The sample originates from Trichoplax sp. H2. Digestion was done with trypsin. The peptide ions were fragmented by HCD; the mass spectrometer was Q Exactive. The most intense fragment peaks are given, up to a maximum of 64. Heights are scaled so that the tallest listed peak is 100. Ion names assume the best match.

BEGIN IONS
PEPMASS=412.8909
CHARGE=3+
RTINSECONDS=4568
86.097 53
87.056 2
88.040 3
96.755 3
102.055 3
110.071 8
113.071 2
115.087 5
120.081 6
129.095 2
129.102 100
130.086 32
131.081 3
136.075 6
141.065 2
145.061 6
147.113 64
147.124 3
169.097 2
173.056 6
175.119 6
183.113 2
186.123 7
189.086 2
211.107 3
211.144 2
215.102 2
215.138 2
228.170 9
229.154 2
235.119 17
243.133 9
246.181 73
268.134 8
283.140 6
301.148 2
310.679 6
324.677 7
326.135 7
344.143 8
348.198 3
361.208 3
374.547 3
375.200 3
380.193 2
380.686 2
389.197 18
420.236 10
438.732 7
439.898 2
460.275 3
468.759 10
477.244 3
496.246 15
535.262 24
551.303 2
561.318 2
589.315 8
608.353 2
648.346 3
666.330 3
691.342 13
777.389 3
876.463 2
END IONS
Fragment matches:
- 147.113: y1+
- 246.181: y2+
- 361.208: y3+
- 460.275: y4+
- 589.315: y5+
- 420.236: y7++
- 468.759: y8++
- 561.318: y10++
- 374.547: y10+++
- 173.056: b2+
- 301.148: b3+
- 535.262: b5+
- 268.134: b5++
- 648.346: b6+
- 324.677: b6++
- 777.389: b7+
- 389.197: b7++
- 876.463: b8+
- 438.732: b8++
- 496.246: b9++
- 129.102: y1-H2O+
- 130.086: y1-NH3+
- 228.170: y2-H2O+
- 229.154: y2-NH3+
- 283.140: b3-H2O+
- 380.193: b4-H2O+
- 380.686: b7-NH3++
- 88.040: a1+
- 145.061: a2+
- 186.123: GK internal
- 215.102: VD internal
- 215.138: IE-CO internal
- 235.119: PH internal
- 243.133: IE internal
- 326.135: EVD-H2O internal
- 344.143: EVD internal
- 477.244: PHIE internal
- 691.342: PHIEVD internal
- 86.097: L/I immonium
- 102.055: E immonium
- 110.071: H immonium
First choice: N(+0.98)GKPHIEVDVK
Probability: 0.99
Mods: deamidation on N1; Chemical formula: C54H89N15O18; Bonds covered: 10 of 10; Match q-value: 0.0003; Protein: Endoplasmic reticulum chaperone BIP (TRIADDRAFT_63625, B3RNC0); Protein positions: 125-135; Order not fixed by the main ion series: none